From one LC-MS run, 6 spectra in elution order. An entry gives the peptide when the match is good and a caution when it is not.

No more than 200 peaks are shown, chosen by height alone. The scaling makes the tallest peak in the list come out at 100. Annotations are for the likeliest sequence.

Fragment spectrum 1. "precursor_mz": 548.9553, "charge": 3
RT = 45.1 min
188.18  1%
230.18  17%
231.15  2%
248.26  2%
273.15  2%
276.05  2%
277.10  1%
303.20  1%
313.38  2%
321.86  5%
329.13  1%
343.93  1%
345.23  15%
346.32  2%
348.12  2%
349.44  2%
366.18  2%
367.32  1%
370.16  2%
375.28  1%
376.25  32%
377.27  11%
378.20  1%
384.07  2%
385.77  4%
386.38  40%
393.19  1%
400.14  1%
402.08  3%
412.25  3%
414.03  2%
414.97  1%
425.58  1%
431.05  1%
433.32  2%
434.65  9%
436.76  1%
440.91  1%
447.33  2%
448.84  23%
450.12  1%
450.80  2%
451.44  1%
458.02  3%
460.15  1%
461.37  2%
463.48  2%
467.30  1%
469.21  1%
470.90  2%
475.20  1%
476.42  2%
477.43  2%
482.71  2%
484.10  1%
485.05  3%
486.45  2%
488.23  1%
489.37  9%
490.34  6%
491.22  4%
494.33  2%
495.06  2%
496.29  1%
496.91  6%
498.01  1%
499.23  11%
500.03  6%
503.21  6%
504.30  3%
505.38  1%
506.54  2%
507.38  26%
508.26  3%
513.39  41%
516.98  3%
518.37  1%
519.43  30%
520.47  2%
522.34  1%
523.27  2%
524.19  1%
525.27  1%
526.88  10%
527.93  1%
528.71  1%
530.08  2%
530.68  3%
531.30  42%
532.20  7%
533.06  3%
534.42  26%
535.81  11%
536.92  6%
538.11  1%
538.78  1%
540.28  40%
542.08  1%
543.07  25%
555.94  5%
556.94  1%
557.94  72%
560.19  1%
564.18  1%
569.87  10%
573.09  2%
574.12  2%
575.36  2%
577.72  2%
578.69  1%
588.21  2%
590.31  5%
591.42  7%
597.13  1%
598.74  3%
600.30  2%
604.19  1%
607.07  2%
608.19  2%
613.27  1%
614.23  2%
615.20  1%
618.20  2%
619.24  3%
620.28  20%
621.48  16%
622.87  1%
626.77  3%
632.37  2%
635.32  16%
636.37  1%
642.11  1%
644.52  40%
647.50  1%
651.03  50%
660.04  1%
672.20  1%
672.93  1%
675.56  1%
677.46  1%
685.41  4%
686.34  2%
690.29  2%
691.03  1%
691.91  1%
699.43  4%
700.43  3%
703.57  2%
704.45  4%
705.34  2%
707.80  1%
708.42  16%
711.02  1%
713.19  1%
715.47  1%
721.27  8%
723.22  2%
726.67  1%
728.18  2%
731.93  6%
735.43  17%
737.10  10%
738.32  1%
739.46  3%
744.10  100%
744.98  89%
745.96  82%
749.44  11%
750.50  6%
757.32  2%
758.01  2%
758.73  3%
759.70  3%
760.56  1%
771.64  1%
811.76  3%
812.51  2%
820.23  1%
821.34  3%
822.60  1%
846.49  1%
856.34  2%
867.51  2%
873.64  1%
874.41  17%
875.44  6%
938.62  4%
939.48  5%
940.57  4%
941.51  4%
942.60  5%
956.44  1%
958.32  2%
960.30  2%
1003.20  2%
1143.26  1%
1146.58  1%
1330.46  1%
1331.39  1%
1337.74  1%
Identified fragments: 376.25 [y1 +K(+229.16)], 620.28 [y3 +LM], 386.38 [y4(2+) +E(+21.98)], 450.80 [y5(2+) +E], 557.94 [y7(2+) +TL], 651.03 [y9(2+) +GE], 345.23 [b1 +(+229.16)-D], 402.08 [b2 +G], 531.30 [b3 +E], 632.37 [b4 +T], 874.41 [b6 +LE], 513.39 [b7(2+) +E(+21.98)], 569.87 [b8(2+) +L], 635.32 [b9(2+) +M], 489.37 [y2-18], 503.21 [a3], 507.38 [y2 or y6(2+)], 543.07 [parent-18(3+)], 377.27 [y1 isotope], 532.20 [b3 isotope], 875.44 [b6 isotope]
Top hit: (+229.16)-DGETLEELMK(+229.16) + a sodium ion in place of a proton (+21.982 Da) (site open), fairly high
Organism: Homo sapiens

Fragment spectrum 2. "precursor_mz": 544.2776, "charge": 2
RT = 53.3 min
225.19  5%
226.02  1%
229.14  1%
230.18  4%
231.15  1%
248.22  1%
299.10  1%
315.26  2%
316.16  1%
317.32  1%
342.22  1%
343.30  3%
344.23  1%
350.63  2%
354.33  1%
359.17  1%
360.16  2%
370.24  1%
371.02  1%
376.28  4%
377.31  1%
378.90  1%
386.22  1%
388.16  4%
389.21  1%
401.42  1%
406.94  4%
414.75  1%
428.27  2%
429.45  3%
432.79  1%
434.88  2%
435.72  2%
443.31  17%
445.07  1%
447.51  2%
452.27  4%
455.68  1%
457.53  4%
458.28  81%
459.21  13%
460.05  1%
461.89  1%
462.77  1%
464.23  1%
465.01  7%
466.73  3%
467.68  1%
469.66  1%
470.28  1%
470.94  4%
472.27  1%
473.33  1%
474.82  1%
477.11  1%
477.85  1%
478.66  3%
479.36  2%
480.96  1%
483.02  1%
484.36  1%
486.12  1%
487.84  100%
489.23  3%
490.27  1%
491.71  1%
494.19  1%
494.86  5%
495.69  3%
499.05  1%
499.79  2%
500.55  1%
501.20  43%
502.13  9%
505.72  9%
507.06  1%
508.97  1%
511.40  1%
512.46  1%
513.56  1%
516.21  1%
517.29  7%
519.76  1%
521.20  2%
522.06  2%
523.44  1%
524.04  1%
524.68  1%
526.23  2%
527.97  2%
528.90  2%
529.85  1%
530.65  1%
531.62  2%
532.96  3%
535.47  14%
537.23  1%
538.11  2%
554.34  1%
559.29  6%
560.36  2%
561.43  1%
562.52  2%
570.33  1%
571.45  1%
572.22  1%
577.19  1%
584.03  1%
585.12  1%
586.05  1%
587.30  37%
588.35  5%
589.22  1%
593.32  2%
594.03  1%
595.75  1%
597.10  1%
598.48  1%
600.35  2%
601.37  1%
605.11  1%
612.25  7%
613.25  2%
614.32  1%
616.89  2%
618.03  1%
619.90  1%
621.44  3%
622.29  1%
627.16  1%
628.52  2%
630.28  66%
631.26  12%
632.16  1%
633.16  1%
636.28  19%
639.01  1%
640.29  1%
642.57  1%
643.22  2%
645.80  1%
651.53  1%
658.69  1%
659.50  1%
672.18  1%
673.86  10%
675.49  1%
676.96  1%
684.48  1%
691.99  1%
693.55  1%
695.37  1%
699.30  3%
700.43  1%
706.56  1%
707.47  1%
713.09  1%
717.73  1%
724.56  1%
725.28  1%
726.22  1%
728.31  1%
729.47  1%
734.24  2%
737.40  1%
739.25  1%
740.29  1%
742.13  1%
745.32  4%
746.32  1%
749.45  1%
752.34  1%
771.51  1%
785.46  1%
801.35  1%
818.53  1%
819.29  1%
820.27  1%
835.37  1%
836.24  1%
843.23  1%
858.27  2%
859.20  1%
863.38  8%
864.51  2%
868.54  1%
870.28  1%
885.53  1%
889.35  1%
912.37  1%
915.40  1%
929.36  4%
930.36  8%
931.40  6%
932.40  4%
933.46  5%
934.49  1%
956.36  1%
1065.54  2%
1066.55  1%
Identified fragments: no ion series assigned
Top hit: not identified

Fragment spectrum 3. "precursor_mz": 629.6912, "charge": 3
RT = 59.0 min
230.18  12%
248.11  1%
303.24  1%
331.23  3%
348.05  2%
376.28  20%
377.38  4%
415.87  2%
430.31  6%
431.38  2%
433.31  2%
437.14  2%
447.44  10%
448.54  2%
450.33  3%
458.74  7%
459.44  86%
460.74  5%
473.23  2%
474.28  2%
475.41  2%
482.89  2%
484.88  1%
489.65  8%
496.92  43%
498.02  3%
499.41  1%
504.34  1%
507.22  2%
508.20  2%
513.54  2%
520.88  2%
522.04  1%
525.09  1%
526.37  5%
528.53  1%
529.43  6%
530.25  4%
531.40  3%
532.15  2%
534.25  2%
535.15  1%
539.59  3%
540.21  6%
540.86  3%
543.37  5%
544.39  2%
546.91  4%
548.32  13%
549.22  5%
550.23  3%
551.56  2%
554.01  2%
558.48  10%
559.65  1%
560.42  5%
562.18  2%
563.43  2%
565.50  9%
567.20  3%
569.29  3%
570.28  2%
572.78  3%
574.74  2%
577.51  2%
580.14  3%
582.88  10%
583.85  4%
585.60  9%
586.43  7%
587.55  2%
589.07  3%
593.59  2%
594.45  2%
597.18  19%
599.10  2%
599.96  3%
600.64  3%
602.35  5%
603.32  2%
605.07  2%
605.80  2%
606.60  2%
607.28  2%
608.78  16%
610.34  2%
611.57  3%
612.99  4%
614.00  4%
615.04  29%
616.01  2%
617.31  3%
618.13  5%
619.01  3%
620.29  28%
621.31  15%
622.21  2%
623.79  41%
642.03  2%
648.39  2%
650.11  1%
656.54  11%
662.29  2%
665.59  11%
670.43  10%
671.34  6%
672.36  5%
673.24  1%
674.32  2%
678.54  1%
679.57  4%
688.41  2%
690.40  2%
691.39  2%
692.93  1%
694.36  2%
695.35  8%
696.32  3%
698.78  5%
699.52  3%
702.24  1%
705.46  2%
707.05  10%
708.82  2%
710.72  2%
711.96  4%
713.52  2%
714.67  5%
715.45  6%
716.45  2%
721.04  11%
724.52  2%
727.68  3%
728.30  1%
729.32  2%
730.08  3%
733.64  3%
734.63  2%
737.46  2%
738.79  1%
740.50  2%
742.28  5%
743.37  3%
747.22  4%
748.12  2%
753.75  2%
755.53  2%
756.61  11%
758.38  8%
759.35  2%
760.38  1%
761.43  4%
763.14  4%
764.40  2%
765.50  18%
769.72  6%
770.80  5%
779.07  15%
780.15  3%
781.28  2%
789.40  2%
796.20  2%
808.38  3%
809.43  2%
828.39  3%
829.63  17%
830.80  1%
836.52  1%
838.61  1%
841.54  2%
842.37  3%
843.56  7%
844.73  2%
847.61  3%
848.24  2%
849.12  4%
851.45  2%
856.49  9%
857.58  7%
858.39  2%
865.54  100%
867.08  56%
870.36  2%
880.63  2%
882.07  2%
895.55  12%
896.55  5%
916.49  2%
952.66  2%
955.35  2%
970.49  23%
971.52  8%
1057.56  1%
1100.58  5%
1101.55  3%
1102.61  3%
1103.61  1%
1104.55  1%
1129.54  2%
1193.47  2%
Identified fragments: 376.28 [y1 +K(+229.16)], 447.44 [y2 +A], 548.32 [y3 +T], 695.35 [y4 +F], 895.55 [y6 +SL], 565.50 [y8(2+) +PD(+21.98)], 608.78 [y9(2+) +S], 665.59 [y10(2+) +L], 779.07 [y12(2+) +QV], 331.23 [b1 +(+229.16)-T], 459.44 [b2 +Q], 230.18 [b2(2+)], 558.48 [b3 +V], 496.92 [b7(2+)], 597.18 [b9(2+) +SL], 670.43 [b10(2+) +F], 721.04 [b11(2+) +T], 756.61 [b12(2+) +A], 656.54 [y10-18(2+)], 623.79 [parent-18(3+)], 377.38 [y1 isotope], 448.54 [y2 isotope], 549.22 [y3 isotope], 559.65 [b3 isotope], 696.32 [y4 isotope], 896.55 [y6 isotope]
Top hit: (+229.16)-TQVLSPDSLFTAK(+229.16), carrying a sodium ion in place of a proton (+21.982 Da) at an undetermined site, fairly high
Organism: Homo sapiens

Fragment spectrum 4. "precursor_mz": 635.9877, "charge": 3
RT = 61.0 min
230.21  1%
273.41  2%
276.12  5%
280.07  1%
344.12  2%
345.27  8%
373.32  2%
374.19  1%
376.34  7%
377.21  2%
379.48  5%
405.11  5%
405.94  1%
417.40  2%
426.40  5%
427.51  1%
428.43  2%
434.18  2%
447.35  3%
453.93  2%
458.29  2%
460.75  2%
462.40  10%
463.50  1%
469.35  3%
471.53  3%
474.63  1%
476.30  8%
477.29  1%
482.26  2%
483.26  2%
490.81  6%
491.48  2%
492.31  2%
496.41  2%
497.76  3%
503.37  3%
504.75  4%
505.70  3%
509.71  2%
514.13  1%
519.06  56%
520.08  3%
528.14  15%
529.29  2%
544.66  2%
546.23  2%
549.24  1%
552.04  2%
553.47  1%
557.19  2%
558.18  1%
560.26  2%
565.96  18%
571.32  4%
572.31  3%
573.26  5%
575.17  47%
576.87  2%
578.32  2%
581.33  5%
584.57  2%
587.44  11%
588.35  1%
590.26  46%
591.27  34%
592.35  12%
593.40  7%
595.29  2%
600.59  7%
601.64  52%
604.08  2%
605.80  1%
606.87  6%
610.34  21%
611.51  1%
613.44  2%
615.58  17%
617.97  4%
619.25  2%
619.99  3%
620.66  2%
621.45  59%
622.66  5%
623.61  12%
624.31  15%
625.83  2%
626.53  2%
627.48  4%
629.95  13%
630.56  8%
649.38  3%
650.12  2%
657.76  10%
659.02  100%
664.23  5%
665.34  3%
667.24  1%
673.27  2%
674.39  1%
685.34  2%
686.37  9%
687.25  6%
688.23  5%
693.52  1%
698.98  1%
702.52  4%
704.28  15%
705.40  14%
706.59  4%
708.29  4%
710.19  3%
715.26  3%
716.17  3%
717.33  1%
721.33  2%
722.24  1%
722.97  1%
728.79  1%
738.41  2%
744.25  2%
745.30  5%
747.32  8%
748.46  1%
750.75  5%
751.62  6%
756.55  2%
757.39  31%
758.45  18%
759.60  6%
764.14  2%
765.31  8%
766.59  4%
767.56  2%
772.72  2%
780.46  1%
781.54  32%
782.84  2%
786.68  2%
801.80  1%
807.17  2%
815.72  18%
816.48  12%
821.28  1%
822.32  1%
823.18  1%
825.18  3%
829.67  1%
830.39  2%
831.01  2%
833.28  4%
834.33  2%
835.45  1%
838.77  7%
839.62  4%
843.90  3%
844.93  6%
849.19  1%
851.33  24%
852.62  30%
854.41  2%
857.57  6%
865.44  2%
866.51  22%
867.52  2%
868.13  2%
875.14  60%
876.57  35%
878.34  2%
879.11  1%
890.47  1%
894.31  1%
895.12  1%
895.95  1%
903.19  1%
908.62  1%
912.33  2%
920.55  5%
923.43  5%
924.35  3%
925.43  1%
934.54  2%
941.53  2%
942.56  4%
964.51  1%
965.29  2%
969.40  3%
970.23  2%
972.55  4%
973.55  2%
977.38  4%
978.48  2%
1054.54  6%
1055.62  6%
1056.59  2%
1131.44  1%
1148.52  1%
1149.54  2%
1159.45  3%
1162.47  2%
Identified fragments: 276.12 [y2 +TR], 503.37 [y4 +LN], 590.26 [y5 +S], 657.76 [y12(2+)], 781.54 [y14(2+) +FT], 345.27 [b1 +(+229.16)-D], 492.31 [b2 +F], 765.31 [b5 +TAT], 969.40 [b7 +FG], 659.02 [b10(2+) +PLD(+21.98)], 815.72 [b13(2+) +SLN], 866.51 [b14(2+) +T], 629.95 [parent-18(3+)], 970.23 [b7 isotope]
Top hit: (+229.16)-DFTATFGPLDSLNTR plus a sodium ion in place of a proton (+21.982 Da), site not determined, fairly high
Organism: Homo sapiens

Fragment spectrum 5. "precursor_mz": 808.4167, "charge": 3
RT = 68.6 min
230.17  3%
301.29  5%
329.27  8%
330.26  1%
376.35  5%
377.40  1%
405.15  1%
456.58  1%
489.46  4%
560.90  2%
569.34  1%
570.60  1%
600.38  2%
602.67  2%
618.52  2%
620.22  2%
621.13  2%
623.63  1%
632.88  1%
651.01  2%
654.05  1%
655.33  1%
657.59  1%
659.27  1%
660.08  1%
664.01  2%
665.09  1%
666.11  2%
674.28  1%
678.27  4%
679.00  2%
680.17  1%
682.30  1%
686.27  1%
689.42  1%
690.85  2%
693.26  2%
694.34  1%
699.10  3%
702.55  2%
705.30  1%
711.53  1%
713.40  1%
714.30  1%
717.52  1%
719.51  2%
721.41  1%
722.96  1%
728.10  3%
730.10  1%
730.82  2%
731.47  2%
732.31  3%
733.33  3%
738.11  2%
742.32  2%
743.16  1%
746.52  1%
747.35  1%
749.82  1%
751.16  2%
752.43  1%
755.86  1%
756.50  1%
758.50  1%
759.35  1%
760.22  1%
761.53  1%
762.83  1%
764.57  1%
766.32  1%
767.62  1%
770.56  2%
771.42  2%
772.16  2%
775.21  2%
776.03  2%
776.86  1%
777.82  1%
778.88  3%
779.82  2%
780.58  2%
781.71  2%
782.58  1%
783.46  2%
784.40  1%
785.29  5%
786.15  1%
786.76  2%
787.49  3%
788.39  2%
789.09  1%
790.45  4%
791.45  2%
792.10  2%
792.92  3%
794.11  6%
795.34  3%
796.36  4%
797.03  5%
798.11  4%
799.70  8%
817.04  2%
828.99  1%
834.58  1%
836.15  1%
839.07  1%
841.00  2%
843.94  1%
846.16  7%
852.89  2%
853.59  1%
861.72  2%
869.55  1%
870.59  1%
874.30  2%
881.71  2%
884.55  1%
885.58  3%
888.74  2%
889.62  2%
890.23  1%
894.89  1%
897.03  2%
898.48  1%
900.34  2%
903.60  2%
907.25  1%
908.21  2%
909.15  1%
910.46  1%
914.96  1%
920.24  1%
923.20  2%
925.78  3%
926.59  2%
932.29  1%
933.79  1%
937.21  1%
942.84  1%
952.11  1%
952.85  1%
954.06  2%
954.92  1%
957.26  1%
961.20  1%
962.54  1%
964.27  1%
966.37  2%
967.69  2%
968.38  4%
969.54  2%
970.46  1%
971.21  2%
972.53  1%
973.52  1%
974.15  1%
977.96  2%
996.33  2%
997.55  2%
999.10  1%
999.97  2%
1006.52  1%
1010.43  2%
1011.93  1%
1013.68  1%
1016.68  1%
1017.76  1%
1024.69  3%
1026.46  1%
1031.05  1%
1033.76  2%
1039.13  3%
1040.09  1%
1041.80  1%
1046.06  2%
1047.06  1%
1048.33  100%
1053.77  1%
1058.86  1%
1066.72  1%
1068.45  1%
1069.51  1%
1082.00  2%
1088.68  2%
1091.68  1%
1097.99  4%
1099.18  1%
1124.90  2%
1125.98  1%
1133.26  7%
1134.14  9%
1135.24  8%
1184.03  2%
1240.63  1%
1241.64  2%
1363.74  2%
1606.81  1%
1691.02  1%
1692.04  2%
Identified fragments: 376.35 [y1 +K(+229.16)], 489.46 [y2 +I], 618.52 [y3 +E], 719.51 [y4 +T], 846.16 [y13(2+)], 1048.33 [y16(2+) +PFC(+57.02)], 329.27 [b1 +(+229.16)-V], 733.33 [b4 +PFC(+57.02)], 728.10 [b11(2+)], 903.60 [b14(2+) +YST], 1024.69 [b16(2+) +EI], 600.38 [y3-18], 301.29 [a1], 377.40 [y1 isotope]
Top hit: (+229.16)-VPFC(+57.02)PMVGSEVYSTEIK(+229.16) and a sodium ion in place of a proton (+21.982 Da), position not fixed by the fragments, fairly high
Organism: Homo sapiens

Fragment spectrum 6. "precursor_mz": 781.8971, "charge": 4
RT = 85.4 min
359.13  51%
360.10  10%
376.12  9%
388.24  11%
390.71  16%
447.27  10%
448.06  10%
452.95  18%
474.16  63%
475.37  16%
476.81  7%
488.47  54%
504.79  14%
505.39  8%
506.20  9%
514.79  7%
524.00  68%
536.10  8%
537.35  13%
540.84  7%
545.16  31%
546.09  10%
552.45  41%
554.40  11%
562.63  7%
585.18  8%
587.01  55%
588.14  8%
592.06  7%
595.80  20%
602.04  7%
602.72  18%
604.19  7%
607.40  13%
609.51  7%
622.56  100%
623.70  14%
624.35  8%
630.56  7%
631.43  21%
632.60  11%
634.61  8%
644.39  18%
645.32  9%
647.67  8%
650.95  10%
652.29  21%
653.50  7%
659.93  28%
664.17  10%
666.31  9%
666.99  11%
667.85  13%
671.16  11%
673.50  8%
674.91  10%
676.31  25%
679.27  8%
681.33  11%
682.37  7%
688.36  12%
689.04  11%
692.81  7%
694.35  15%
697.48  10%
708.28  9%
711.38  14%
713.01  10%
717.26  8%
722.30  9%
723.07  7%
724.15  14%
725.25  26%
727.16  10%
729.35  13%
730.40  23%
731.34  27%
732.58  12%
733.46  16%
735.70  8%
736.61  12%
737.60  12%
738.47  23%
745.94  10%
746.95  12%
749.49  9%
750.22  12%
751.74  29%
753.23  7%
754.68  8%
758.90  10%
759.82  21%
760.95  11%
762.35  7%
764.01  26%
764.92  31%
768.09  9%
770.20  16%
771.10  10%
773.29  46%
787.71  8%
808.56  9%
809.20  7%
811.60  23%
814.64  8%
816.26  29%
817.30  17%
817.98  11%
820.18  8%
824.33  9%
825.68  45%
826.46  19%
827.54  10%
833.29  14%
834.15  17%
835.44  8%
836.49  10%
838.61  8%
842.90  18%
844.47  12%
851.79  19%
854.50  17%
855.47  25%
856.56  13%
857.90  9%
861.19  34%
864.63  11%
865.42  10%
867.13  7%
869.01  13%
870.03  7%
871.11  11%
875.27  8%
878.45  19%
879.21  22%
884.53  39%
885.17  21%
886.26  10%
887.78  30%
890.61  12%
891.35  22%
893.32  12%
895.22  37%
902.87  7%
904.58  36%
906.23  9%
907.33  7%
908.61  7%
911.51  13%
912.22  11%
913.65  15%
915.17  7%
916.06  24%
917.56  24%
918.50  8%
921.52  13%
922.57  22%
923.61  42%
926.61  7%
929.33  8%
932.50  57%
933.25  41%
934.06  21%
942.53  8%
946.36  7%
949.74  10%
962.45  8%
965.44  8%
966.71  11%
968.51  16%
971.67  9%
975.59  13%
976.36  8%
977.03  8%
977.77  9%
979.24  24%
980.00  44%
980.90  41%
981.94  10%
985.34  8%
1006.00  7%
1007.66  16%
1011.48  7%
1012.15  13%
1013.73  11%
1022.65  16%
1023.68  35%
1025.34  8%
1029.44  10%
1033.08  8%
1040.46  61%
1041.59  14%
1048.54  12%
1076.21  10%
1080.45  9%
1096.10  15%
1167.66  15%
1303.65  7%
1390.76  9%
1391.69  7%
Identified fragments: 359.13 [y3 +PSR], 545.16 [y5 +AD], 816.26 [y8 +GDV], 1080.45 [y10 +YT], 540.84 [y10(2+)], 825.68 [y16(2+)], 932.50 [y19(2+) +GGV], 1011.48 [y21(2+) +SA], 1040.46 [y22(2+) +G], 980.00 [b19(2+)], 474.16 [y4 or b2], 644.39 [b4 or y6], 360.10 [y3 isotope], 546.09 [y5 isotope], 817.30 [y8 isotope]
Top hit: (+229.16)-MLLGMEAAGSAGGVVEAAISYTGDVADPSR, fairly high
Elemental formula: C130[13C]4H219N34[15N]O46S2; Organism: Homo sapiens; Peptide ends: one end was not made by the enzyme

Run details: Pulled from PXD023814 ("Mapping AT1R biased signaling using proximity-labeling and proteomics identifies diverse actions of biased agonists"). Species sampled: Homo sapiens. The study maps proteins near the angiotensin II type 1 receptor (AT1R) after stimulation with six ligands of different bias (full agonist, partial agonist, G protein-biased and beta-arrestin-biased agonists) at 90 s, 10 min and 60 min, using APEX peroxidase proximity labeling in receptor-overexpressing cells. Biotinylated proteins were enriched and quantified by multiplexed TMT proteomics, with four independent experiments per time point. The sample: material: cells (streptavidin-enriched proximity-labeled proteins); genotype: doxycycline-inducible AT1R-APEX overexpression; extract: biotin-streptavidin enrichment; method: TMT multiplexed labeling, Orbitrap. Digestion of the proteins employed trypsin. Fragmented using CID. Expect fragment mass errors of up to 0.5 m/z.